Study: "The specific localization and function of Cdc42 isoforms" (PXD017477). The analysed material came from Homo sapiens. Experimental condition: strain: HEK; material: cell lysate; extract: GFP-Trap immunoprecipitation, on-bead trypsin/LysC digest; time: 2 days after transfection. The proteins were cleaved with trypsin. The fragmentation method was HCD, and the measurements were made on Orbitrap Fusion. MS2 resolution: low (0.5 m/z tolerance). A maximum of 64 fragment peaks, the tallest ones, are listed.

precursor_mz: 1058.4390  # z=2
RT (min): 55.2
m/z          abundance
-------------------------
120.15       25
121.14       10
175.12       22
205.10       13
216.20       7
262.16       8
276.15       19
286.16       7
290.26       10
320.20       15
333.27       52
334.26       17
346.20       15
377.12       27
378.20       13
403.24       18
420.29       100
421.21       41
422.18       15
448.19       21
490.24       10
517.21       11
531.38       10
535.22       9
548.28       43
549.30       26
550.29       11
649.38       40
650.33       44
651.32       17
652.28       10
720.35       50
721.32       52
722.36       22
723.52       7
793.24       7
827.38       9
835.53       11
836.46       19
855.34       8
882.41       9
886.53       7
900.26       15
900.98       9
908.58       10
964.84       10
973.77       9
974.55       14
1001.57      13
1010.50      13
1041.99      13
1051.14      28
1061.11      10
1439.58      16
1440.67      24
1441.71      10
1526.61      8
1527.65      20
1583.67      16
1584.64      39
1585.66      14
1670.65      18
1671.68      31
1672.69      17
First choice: not identified
Precursor neutral mass: 2114.863 Da